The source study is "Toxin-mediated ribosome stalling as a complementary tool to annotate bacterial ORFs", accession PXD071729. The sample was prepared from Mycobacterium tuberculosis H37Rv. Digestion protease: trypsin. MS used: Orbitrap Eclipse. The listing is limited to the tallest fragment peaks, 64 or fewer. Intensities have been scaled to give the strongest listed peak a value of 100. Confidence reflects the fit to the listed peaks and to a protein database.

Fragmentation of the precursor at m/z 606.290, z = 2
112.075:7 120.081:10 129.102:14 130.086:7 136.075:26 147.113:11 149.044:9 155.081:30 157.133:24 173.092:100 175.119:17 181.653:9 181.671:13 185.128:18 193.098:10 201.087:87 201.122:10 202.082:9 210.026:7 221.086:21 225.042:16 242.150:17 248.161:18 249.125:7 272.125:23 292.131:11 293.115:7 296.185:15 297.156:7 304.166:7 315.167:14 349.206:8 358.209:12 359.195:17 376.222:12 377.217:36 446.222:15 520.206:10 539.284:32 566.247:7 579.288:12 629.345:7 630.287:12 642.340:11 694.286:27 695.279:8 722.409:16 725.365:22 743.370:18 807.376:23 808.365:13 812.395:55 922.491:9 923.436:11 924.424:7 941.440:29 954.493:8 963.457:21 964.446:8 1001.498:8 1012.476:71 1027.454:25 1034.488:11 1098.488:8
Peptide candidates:
  LAGYLEQM(+15.99)DR (prob. 0.99)
PTMs: oxidation on M8; Elemental formula: C51H82N14O18S; Monoisotopic mass: 1210.5652 Da; Protein: Putative cytochrome P450 136 (cyp136, P9WPM7); Protein positions: 161-170; Observed mass: 1210.565 Da
Peaks accounted for:
- 175.119: y_1
- 694.286: y_5
- 807.376: y_6
- 1027.454: y_8
- 1098.488: y_9
- 185.128: b_2
- 242.150: b_3
- 630.287: y_5-CH4SO
- 743.370: y_6-CH4SO
- 963.457: y_8-CH4SO
- 1034.488: y_9-CH4SO
- 157.133: a_2
- 136.075: Imm-Y
Another precursor seems to contribute: AEAESWYQTK, 2+, precursor 606.78. Ions: y_1 147.113, b_2 201.087, y_2 248.161, b_3 272.125, y_3 376.222, y_4 539.284, y_5 725.365, y_6 812.395, y_7 941.440, y_8 1012.476